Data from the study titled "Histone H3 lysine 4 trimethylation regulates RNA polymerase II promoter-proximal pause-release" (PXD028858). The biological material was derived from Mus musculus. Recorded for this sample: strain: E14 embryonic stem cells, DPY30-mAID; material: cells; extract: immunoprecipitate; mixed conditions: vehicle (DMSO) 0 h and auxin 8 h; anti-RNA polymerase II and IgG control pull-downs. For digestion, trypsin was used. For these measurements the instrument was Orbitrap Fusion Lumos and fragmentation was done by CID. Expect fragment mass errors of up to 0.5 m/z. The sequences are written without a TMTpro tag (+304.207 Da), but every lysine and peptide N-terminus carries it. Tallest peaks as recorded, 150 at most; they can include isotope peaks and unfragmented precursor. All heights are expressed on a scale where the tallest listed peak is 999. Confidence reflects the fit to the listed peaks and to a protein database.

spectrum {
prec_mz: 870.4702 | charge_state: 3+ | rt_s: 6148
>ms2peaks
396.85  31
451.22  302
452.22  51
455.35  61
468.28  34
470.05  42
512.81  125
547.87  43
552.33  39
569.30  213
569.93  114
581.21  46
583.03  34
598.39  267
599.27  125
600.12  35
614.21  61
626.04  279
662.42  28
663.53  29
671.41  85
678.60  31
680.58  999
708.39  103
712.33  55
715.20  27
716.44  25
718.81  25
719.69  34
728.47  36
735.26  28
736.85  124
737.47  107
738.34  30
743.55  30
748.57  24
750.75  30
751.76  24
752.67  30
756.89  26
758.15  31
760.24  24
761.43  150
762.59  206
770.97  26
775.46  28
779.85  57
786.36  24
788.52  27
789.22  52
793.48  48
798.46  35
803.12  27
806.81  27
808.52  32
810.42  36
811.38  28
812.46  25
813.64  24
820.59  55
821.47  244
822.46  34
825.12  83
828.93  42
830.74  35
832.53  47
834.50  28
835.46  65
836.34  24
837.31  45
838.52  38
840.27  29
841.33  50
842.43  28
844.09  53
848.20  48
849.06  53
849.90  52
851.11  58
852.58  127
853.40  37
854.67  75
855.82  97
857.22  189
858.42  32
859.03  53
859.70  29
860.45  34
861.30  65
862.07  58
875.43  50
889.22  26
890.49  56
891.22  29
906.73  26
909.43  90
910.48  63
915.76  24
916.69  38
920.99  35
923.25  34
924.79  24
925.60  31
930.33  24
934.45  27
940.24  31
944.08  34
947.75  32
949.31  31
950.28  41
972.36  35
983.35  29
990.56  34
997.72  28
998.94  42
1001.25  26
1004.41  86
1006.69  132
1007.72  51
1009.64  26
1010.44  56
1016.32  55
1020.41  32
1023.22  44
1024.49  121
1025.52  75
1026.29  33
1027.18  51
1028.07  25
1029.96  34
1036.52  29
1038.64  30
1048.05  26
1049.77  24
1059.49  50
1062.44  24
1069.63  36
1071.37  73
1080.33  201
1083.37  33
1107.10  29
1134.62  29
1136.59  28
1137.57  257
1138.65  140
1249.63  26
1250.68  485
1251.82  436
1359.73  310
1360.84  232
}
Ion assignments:
ion	m/z
y1	451.22
y2	598.39
y3	761.43
y4	890.49
y8	1359.73
y8++	680.58
y9++	736.85
b1	468.28
b4	810.42
b5	909.43
b6	1024.49
b6++	512.81
b7	1137.57
b7++	569.30
b8	1250.68
b8++	626.04
b14++	1006.69
b15++	1080.33
y8-H2O++	671.41
y1 isotope	452.22
y2 isotope	599.27
b5 isotope	910.48
b6 isotope	1025.52
b7 isotope	1138.65
b8 isotope	1251.82
y8 isotope	1360.84
Candidate: YLTQVDILPQDEEYFK (prob. 99%)
Precursor error: -1.3 ppm
From protein: Holliday junction recognition protein (Hjurp, Q6PG16)
Protein positions: 134-149
Neutral mass: 2608.389 Da